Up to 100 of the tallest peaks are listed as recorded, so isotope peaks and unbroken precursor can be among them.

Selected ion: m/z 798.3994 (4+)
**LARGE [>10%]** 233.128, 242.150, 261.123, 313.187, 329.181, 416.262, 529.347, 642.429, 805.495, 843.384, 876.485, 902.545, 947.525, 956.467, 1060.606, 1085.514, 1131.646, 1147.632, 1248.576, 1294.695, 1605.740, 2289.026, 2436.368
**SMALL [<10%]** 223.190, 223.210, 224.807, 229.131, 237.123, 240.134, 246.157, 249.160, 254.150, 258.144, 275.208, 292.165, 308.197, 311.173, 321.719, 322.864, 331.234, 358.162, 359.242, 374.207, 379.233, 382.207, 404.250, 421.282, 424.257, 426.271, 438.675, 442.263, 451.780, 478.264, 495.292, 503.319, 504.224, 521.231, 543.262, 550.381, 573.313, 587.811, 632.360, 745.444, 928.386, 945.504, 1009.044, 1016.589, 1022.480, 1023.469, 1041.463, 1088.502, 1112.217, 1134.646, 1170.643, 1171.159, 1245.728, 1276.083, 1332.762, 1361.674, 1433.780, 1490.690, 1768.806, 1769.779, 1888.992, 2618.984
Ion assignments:
y2 +AR 246.157
y3 +I 359.242
y4 +G 416.262
y5 +L 529.347
y6 +I 642.429
y6^2 321.719
y7 +Y 805.495
y8 +P 902.545
y8^2 451.780
y9 +N 1016.589
y10 +M 1147.632
y11 +F 1294.695
b7 843.384
b8 +L 956.467
b9 +E 1085.514
b9^2 543.262
b10 +Y 1248.576
b11 +L 1361.674
b12 +E 1490.690
b13 +D 1605.740
b14 +Y 1768.806
b16^2 +KF 1022.480
b18 +MN 2289.026
y2-NH3 229.131
internal-PY-CO 233.128
internal-GIA 242.150
internal-PY 261.123
internal-YK 292.165
internal-EDL 358.162
internal-PYI 374.207
Call: IVDRDEDLEYLEDYKFMNPYILGIAR
Confidence: 0.99
Competing matches: none in contention
Molecular formula: C145H220N34O45S
Calculated mass: 3189.5693 Da
Cleavages seen: 18 of 25
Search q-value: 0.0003
Measured neutral mass: 3189.568 Da
Order not shown by the fragments: I1-D7, A25-R26

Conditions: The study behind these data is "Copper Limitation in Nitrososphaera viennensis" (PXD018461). Organism: Nitrososphaera viennensis EN76. Biomass filtered, bead-beating lysis, TRIzol protein extraction, methanol/acetone wash, in-solution Lys-C/trypsin digestion, desalting; 0.5 µg peptides on EASY-Spray C18, label-free DDA HCD on Q Exactive Plus. Sample details: strain: EN76; material: cells; treatment: copper limitation (TETA chelator); time: 13 days; extract: TRIzol protein extract. Proteolysis: trypsin. The experiment used Q Exactive Plus as its mass spectrometer. Where isotope peaks gave a fragment's charge, it was converted to its singly charged m/z.